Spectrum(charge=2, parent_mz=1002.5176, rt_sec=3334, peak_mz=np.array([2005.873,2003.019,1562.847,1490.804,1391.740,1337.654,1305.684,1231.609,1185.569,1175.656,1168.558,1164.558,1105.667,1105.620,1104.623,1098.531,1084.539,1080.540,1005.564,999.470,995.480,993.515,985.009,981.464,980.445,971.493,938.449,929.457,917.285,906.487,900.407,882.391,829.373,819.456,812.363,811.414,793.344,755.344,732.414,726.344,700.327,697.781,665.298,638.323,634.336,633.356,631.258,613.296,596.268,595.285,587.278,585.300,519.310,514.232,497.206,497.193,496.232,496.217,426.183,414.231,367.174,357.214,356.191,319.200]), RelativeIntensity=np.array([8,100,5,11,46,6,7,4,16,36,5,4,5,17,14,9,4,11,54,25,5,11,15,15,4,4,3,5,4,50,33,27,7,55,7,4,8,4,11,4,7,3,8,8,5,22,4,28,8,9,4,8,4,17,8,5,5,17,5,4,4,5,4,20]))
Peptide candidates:
#1 EQANAVSEAVVSSVNTVATK [0.99]
PTMs: none | Formula: C83H142N24O33 | Calculated mass: 2003.0171 Da | Matched intensity: 70% | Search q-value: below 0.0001 | From protein: Gamma-synuclein (SNCG, O76070) | Organism: Homo sapiens | Residues whose order the peaks leave open: E1-A5, T16-V17, A18-K20
Fragment annotation:
y3 319.20
int. ANAV 356.19
int. AVVS 357.21
int. VNTV 414.23
b5-H2O 496.22
b5-NH3 497.19
b5 514.23
y5 519.31
a6 585.30
b6-H2O 595.29
b6-NH3 596.27
b6 613.30
y6 633.36
b7 700.33
y7 732.41
y8 819.46
b8 829.37
b9-H2O 882.39
b9 900.41
y9 906.49
b10-H2O 981.46
p-H2O^2+ 993.52
b10 999.47
y10 1005.56
b11-H2O 1080.54
b11 1098.53
y11 1104.62
y11 isotope 1105.62
b12-NH3 1168.56
y12 1175.66
b12 1185.57
y14 1391.74
y15 1490.80

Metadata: organism=Homo sapiens. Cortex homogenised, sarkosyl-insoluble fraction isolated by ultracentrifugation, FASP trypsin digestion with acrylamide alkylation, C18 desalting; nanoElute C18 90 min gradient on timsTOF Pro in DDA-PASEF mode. Recorded for this sample: material: cerebral cortex; clinical group: Alzheimer disease; extract: sarkosyl-insoluble fraction. The proteins were cleaved with trypsin. These spectra were measured on timsTOF Pro.